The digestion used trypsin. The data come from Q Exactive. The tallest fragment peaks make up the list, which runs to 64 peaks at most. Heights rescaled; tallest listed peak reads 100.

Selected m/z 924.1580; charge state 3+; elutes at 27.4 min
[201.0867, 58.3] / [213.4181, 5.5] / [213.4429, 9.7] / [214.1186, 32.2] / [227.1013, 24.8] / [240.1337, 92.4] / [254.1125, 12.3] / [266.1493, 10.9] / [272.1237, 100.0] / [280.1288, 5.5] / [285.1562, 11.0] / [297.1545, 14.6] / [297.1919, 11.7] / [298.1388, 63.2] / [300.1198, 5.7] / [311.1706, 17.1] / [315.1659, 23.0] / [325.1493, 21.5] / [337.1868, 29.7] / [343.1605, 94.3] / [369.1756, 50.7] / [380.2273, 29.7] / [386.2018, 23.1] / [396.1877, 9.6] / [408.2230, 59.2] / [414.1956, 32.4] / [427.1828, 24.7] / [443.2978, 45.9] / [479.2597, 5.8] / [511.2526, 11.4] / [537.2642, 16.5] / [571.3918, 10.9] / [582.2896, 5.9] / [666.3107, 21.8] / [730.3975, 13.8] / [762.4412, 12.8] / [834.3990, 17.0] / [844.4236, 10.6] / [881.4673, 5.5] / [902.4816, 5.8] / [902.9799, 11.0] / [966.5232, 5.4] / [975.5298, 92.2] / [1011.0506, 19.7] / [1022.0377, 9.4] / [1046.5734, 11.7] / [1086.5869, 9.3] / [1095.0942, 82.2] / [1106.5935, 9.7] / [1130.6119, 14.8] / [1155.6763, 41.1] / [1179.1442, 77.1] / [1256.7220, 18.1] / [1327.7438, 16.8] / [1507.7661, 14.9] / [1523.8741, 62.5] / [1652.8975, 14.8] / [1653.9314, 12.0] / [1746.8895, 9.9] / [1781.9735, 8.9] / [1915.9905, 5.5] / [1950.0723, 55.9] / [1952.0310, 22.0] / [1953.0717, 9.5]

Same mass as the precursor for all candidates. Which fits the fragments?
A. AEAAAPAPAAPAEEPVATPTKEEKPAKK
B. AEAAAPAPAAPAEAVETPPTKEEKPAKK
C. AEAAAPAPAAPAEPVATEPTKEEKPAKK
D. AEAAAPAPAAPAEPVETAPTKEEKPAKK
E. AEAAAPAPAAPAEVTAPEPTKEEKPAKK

Selected: A, AEAAAPAPAAPAEEPVATPTKEEKPAKK.

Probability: 0.99
Matched peaks: 201.0867: b2, 214.1186: AAA internal, 227.1013: EP internal, 240.1337: AAP internal, 254.1125: b3-H2O, 266.1493: PAP internal, 272.1237: b3, 280.1288: PAE-H2O internal, 297.1919: KPA internal, 298.1388: PAE internal, 311.1706: AAAP internal, 315.1659: a4, 325.1493: b4-H2O, 337.1868: APAP internal, 343.1605: b4, 369.1756: APAE internal, 386.2018: a5, 396.1877: b5-H2O, 408.2230: PAPAA internal, 414.1956: b5, 427.1828: PAEE internal, 443.2978: y4, 511.2526: b6, 537.2642: PAAPAE internal, 571.3918: y5, 582.2896: b7, 762.4412: y14 2+, 966.5232: y18-H2O 2+, 975.5298: y18 2+, 1011.0506: y19 2+, 1046.5734: y20 2+, 1086.5869: y21-NH3 2+, 1095.0942: y21 2+, 1130.6119: y22 2+, 1155.6763: y10, 1179.1442: y23 2+, 1256.7220: y11, 1327.7438: y12, 1523.8741: y14, 1652.8975: y15, 1781.9735: y16, 1950.0723: y18